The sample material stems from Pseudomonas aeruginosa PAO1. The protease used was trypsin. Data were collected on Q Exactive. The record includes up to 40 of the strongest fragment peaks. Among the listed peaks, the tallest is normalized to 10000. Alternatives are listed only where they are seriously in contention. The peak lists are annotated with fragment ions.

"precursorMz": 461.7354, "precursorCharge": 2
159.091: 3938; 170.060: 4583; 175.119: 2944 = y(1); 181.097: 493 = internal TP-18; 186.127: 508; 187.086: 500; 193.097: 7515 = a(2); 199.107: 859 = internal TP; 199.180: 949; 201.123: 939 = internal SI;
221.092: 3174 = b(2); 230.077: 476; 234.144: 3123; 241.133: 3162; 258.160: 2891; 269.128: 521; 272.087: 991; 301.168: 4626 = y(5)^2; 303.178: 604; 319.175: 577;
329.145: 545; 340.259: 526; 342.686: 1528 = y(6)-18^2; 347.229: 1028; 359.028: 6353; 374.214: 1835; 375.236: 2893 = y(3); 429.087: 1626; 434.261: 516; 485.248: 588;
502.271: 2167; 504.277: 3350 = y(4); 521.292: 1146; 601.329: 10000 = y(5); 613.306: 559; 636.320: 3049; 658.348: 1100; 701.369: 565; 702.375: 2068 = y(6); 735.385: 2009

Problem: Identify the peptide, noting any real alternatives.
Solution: GYTPESIR
Match probability: 0.99
Could also be: none close

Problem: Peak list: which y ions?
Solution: y1, y3, y4, y5 and y6.

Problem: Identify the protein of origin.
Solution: Glutamine--tRNA ligase (glnS, Q9I2U8), residues 302 to 309.

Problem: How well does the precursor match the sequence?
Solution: With a calculated m/z of 461.7351, the error comes to +0.7 ppm.

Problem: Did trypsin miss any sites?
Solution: There are none.